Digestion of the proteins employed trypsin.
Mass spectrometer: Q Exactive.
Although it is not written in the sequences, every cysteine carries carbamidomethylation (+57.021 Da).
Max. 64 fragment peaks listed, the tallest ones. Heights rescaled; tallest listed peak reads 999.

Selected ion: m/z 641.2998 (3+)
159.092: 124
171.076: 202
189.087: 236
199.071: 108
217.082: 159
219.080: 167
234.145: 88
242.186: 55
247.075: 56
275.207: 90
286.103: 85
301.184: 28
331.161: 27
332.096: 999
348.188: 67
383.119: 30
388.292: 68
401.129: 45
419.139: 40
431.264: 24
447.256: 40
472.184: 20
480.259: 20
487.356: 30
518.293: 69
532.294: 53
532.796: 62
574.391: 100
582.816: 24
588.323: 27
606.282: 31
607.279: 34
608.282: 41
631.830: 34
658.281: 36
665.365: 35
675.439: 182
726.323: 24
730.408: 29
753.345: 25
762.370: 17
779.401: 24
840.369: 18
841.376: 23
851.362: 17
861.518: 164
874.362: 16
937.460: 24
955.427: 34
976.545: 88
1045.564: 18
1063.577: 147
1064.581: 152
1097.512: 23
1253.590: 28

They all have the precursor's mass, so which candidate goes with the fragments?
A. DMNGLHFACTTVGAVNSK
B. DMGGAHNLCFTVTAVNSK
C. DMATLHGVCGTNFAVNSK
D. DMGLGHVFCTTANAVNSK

C
Totals of matched b and y ions: 5 for A, 5 for B, 10 for C and 5 for D.

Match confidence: 0.99
Peak identities: a2+ at 219.080 | y2+ at 234.145 | y5+ at 518.293 | y3+ at 348.188 | b2+ at 247.075 | y4+ at 447.256 | y6+ at 665.365 | y12+ at 1253.590 | y3-NH3+ at 331.161 | y7+ at 779.401 | b7+ at 726.323 | y10+ at 1097.512 | y7-NH3+ at 762.370
Likely interfering peptide: DTSDWTSVLKK (2+, m/z 640.33): b2+ at 217.082 | y2+ at 275.207 | y3+ at 388.292 | b4+ at 419.139 | y4+ at 487.356 | y5+ at 574.391 | y6+ at 675.439 | y7+ at 861.518 | y8+ at 976.545 | y9+ at 1063.577